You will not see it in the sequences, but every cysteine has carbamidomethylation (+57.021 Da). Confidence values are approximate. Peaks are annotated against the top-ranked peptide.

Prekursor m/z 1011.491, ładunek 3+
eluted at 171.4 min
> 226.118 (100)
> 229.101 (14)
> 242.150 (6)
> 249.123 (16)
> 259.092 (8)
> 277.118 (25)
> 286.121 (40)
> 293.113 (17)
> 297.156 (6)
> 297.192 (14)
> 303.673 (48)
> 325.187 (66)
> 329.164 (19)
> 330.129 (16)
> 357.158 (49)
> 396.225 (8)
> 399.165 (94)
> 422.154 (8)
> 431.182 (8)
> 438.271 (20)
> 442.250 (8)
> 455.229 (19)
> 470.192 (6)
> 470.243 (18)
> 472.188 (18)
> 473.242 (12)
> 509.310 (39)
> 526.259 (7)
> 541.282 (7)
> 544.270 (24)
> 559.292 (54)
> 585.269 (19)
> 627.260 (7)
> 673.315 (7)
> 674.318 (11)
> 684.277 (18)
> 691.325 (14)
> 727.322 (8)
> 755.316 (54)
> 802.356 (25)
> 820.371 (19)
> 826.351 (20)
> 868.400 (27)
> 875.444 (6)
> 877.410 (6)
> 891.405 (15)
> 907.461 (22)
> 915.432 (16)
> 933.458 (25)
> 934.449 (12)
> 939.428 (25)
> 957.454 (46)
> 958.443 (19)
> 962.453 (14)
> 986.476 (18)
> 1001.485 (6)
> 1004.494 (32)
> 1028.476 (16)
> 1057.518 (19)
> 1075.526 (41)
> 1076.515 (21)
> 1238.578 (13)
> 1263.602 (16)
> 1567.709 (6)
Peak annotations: 399.165 (internal-PWD), 325.187 (internal-PQV), 559.292 (y6), 357.158 (internal-PMGA), 957.454 (y9), 1075.526 (b10), 286.121 (internal-PMG), 509.310 (internal-PQVLA), 1004.494 (b9), 933.458 (b8), 277.118 (b2), 939.428 (y9-H2O), 802.356 (b7-H2O), 544.270 (b5-H2O), 438.271 (internal-PQVL), 820.371 (b7), 1057.518 (b10-H2O), 684.277 (internal-PWDPMG), 470.243 (internal-PMGAL), 986.476 (b9-H2O), 249.123 (a2), 1028.476 (y10), 330.129 (internal-AEE), 915.432 (b8-H2O), 691.325 (b6), 1238.578 (b11), 473.242 (b4-H2O), 674.318 (y7), 422.154 (internal-YEE), 396.225 (internal-APQV), 627.260 (internal-PWDPM), 673.315 (b6-H2O), 1567.709 (b14), 297.156 (internal-APQ), 242.150 (internal-GAL)
Leading candidate: EFLTAEELAAYEEAPQVLAPWDPMGALA - strong, 90%
Matched intensity: 61%
Bond coverage: 12 of 27
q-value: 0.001
Organism: Streptococcus mutans
Precursor neutral mass: 3031.451 Da

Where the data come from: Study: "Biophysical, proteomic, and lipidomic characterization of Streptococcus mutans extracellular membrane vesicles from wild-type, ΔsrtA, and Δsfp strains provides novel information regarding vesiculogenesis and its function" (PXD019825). Sample: Streptococcus mutans serotype C. Recorded for this sample: material: cytoplasmic membrane; medium: Terleckyj defined medium; genotype: wild type. Digested with trypsin. MS used: Q Exactive HF.